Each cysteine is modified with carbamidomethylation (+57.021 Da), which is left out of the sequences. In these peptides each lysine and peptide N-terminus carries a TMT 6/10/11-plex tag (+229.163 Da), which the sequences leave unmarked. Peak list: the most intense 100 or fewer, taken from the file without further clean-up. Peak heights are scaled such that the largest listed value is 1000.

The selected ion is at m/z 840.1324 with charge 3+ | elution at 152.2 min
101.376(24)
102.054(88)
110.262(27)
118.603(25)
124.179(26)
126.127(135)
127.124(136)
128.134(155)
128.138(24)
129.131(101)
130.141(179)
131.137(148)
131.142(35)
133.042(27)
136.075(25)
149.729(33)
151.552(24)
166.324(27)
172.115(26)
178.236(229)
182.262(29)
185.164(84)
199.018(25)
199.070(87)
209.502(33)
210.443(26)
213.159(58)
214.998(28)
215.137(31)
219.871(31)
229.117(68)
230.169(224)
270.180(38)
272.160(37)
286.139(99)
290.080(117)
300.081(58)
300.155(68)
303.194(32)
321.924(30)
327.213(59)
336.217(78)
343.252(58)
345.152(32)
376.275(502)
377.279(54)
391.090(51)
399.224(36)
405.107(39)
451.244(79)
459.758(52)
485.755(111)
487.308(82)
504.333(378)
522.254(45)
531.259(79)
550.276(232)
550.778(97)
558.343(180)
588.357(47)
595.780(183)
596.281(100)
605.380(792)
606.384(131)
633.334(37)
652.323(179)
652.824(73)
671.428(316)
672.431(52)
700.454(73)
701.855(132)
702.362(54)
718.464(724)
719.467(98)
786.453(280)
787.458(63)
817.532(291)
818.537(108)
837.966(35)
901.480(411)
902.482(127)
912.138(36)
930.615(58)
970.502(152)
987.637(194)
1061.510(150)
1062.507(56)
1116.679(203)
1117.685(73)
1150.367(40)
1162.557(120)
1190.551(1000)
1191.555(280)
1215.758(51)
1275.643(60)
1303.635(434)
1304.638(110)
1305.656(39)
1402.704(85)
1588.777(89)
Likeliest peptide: LGGTIDDCELVEGLVLTQK, probability 99%
Calculated monoisotopic mass: 2517.3766 Da
Matched intensity: 78%
Bonds covered: 16 of 18
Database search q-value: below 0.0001
Taxon: Felis catus
Residues the ladder does not order: G2-T4
Matched peaks: y1 +K at 376.275; y2 +Q at 504.333; y3 +T at 605.380; y3(2+) at 303.194; y4 +L at 718.464; y5 +V at 817.532; y6 +L at 930.615; y7 +G at 987.637; y8 +E at 1116.679; y9 +V at 1215.758; b1 +L at 343.252; b4 +GGT at 558.343; b5 +I at 671.428; b6 +D at 786.453; b7 +D at 901.480; b8 +C at 1061.510; b9 +E at 1190.551; b10 +L at 1303.635; b11 +V at 1402.704; b13 +EG at 1588.777; y2-17 at 487.308; y3-17 at 588.357; y4-18 at 700.454; a9 at 1162.557; a10 at 1275.643; int. LV-28 at 185.164; int. LV at 213.159; int. TI at 215.137; int. ID at 229.117; int. GLV at 270.180; int. GTI at 272.160; int. VEG at 286.139; int. CE at 290.080; int. EGL at 300.155; int. DDC at 391.090; int. LVEG at 399.224; int. DCE at 405.107; imm(E) at 102.054; imm(C(cam)) at 133.042; tag ion at 230.169; reporter at 126.127; reporter at 127.124; reporter at 128.134; reporter at 128.138; reporter at 129.131; reporter at 130.141; reporter at 131.137; reporter at 131.142; y1 iso1 at 377.279; y3 iso1 at 606.384; b5 iso1 at 672.431; y4 iso1 at 719.467; b6 iso1 at 787.458; y5 iso1 at 818.537; b7 iso1 at 902.482; b8 iso1 at 1062.507; y8 iso1 at 1117.685; b9 iso1 at 1191.555; b10 iso1 at 1304.638

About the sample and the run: Organism(s): Felis catus. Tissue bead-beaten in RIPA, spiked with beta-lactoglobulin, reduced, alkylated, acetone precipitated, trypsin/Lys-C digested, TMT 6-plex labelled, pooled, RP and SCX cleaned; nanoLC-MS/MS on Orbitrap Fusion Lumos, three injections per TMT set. Sample conditions: material: kidney cortex. Cleavage enzyme: trypsin. Recorded on Orbitrap Fusion Lumos.